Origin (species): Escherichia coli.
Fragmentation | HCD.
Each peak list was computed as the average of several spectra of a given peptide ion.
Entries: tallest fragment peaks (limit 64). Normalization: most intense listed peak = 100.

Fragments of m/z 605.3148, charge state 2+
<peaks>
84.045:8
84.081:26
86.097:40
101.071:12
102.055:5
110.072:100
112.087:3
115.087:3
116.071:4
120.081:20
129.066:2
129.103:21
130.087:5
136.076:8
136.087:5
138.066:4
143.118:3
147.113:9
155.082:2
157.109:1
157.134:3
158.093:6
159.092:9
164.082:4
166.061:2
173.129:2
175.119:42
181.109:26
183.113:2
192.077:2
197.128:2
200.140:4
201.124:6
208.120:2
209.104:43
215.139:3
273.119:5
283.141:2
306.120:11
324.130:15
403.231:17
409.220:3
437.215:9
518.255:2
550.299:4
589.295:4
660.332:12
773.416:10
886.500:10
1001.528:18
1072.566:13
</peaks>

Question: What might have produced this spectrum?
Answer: HADLLAADIDR
Confidence: very high, 99%
Other contenders: none found

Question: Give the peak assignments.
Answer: 110.072 -> Imm-H | 209.104 -> b2 | 175.119 -> y1 | 86.097 -> Imm-L/I | 181.109 -> a2 | 1001.528 -> y9 | 403.231 -> y3 | 324.130 -> b3 | 1072.566 -> y10 | 660.332 -> y6 | 306.120 -> b3-H2O | 886.500 -> y8 | 773.416 -> y7 | 437.215 -> b4 | 158.093 -> y1-NH3 | 273.119 -> y2-NH3 | 589.295 -> y5 | 550.299 -> b5 | 409.220 -> a4 | 112.087 -> Imm-R-NH3 | 518.255 -> y4 | 157.109 -> y1-H2O

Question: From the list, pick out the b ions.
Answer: b2, b3, b4 and b5.